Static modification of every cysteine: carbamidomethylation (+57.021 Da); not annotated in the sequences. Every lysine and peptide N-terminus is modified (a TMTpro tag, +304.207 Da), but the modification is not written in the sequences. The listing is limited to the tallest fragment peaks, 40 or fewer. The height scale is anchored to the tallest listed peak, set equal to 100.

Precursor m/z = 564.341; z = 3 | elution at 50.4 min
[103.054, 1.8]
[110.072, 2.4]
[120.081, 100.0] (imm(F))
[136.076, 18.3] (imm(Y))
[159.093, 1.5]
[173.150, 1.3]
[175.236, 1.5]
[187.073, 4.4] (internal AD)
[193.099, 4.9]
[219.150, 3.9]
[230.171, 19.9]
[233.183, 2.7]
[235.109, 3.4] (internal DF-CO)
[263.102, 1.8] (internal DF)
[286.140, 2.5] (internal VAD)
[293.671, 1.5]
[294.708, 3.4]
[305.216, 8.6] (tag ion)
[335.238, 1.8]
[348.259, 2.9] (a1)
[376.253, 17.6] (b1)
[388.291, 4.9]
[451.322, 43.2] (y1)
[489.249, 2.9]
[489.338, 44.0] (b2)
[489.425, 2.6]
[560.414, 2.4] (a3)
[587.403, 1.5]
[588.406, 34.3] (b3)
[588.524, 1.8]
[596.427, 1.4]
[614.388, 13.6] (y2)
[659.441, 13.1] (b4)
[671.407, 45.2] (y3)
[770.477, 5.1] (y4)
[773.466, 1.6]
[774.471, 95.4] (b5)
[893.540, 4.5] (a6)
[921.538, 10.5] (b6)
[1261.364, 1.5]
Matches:
#1 ALVADFVGYK	99%
Mods: only the fixed ones
Elemental formula: C68[13C]14H129N13[15N]4O20
Calculated mass: 1689.9951 Da
Bond coverage: 9 of 9

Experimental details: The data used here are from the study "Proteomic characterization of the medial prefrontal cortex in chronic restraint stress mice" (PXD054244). The analysed material came from Mus musculus. Medial prefrontal cortex lysed in SDS buffer with protease inhibitors, reduced with DTT, alkylated with iodoacetamide, acetone precipitated, digested, TMT labelled; LC-MS/MS on Orbitrap Fusion Lumos. Sample conditions: material: medial prefrontal cortex. Digestion of the proteins employed trypsin. The peptides were measured on Orbitrap Fusion Lumos.